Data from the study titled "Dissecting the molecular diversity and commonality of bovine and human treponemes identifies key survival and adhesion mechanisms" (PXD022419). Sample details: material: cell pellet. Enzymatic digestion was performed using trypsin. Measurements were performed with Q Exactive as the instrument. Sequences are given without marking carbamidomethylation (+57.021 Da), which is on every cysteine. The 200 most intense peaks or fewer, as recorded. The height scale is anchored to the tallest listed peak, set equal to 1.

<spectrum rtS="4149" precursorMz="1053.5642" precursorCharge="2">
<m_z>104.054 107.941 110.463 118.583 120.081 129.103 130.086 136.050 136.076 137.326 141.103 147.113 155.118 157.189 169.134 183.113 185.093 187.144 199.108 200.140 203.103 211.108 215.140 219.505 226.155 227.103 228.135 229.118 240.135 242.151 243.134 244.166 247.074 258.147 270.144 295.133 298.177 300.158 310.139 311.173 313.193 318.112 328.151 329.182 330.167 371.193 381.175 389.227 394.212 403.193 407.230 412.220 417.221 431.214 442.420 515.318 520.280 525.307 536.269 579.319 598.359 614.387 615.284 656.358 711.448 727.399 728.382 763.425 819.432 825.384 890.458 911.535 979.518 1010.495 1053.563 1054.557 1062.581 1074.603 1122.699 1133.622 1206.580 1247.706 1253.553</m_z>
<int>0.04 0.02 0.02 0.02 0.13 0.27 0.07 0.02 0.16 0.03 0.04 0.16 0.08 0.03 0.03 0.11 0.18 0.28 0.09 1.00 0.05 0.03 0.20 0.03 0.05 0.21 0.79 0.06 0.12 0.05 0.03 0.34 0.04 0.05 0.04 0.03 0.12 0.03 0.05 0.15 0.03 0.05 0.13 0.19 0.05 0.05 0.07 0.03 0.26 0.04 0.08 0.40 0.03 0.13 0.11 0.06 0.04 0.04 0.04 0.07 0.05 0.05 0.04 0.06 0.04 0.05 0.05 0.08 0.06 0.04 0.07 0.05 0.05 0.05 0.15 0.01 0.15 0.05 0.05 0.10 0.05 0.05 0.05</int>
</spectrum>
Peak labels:
| m/z | ion |
|---|---|
| 147.113 | y1 +K |
| 244.166 | y2 +P |
| 407.230 | y3 +Y |
| 536.269 | y4 +E |
| 763.425 | y6 +KV |
| 1062.581 | y9 +GLE |
| 1133.622 | y10 +A |
| 228.135 | b2 +NI |
| 329.182 | b3 +T |
| 129.103 | y1-H2O |
| 130.086 | y1-NH3 |
| 226.155 | y2-H2O |
| 211.108 | b2-NH3 |
| 311.173 | b3-H2O |
| 412.220 | b4-H2O |
| 525.307 | b5-H2O |
| 727.399 | b14-H2O^2 |
| 200.140 | a2 |
| 1053.563 | prec^2 |
| 185.093 | internal TT-H2O |
| 187.144 | internal IT-CO |
| 203.103 | internal TT |
| 215.140 | internal IT |
| 229.118 | internal ID |
| 240.135 | internal EK-H2O |
| 242.151 | internal LAG |
| 243.134 | internal LE |
| 247.074 | internal DM |
| 258.147 | internal EK |
| 318.112 | internal DMA |
| 330.167 | internal TID |
| 371.193 | internal AGLE |
| 431.214 | internal TTID |
| 104.054 | immonium M |
| 136.076 | immonium Y |
Call: NITTIDMALAGLEKVEYPK, confident, 99%
Cleavages seen: 9 of 18; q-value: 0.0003; Order not shown by the fragments: N1-I2, T4-L9, G11-E13, K14-V15